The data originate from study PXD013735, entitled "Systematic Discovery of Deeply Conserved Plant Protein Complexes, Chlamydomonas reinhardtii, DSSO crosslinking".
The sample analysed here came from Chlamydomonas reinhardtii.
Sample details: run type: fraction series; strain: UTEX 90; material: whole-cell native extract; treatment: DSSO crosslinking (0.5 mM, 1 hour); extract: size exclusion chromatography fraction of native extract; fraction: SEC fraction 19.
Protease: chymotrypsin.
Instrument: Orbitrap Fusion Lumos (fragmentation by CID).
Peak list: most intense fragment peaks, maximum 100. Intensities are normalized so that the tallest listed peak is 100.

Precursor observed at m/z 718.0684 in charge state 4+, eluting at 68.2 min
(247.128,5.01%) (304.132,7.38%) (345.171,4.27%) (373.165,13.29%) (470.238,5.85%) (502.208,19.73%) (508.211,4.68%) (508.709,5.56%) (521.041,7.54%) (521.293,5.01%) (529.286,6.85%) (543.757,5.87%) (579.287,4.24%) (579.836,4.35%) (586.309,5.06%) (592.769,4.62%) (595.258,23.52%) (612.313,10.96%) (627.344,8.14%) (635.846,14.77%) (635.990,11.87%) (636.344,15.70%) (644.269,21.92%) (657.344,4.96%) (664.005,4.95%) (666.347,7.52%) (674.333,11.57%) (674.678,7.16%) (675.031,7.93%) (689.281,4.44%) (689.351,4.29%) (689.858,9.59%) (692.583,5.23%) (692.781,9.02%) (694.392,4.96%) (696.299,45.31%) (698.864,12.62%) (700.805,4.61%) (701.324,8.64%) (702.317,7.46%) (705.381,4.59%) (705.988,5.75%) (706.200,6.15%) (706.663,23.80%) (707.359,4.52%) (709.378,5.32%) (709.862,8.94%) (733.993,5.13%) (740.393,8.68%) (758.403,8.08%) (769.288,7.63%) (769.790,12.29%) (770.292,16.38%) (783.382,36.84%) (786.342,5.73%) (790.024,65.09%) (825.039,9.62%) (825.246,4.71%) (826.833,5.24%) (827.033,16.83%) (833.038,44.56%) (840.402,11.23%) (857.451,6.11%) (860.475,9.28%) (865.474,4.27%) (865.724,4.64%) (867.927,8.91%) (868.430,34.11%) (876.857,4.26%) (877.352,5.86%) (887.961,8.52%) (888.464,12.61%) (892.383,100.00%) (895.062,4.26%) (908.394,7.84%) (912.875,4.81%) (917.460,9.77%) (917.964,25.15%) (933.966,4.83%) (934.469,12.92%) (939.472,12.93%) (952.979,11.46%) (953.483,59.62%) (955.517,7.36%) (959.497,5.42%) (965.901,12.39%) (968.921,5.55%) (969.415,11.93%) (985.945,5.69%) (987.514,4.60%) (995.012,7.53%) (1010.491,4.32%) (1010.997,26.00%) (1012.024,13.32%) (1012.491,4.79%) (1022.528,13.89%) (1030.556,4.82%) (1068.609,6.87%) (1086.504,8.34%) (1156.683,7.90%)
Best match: WWEPAIGVM[Oxidation]PDGNPC[Carbamidomethyl]HAHPERAYY
Est. probability: 90%
PTMs: oxidation on M9 and carbamidomethylation on C15; Theoretical neutral mass: 2868.2537 Da; Share of listed intensity explained: 38%; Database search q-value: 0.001; Species: Chlamydomonas reinhardtii; Precursor neutral mass: 2868.244 Da; Order not fixed by the main ion series: P4-A5, P10-D11, G12-N13, P14-P19, E20-Y24
Labelled peaks: 892.38 y15++, 790.02 y21+++, 696.30 y18+++, 833.04 y22+++, 783.38 b6, 595.26 y15+++, 644.27 y16+++, 502.21 b3, 373.17 b2, 939.47 b8, 965.90 y16++, 840.40 b7, 701.32 y5, 1086.50 b9, 304.13 int(GVM[Oxidation]), 786.34 y13++, 733.99 y19+++, 592.77 y21++++, 700.81 y11++, 345.17 a2, 895.06 y23+++